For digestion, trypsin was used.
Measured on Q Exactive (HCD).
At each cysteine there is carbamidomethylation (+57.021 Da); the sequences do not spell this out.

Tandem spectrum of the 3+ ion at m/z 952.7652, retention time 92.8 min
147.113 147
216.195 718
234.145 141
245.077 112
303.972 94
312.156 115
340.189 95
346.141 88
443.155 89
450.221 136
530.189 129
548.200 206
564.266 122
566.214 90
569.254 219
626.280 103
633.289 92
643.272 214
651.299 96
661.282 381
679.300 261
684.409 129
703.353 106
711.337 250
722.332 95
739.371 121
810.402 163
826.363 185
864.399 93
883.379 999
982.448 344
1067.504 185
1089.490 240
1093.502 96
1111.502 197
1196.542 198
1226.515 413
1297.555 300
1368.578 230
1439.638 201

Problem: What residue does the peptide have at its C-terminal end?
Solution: K (lysine).

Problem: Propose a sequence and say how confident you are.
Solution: EFSDSIPLENDGLAAADEVGDFNSESK, 0.99

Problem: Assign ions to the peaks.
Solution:
y1 147.113
y2 234.145
y4 450.221
y5 564.266
y6 711.337
y7 826.363
y8 883.379
y9 982.448
y10 1111.502
y11 1226.515
y12 1297.555
y13 1368.578
y14 1439.638
y21^2 1089.490
b5 566.214
b6 679.300
b3-18 346.141
b5-18 548.200
b6-18 661.282
a6 651.299
internal DE 245.077
internal PLE 340.189
internal PLEND 569.254
internal PLENDG 626.280

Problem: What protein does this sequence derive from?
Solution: LRR binding FLII interacting protein 1 (LRRFIP1, A0A3Q1MHP5), residues 1041 to 1067.

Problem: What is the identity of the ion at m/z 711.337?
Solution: For m/z 711.337, the assignment is y6: the last 6 residues (FNSESK), charge 1+.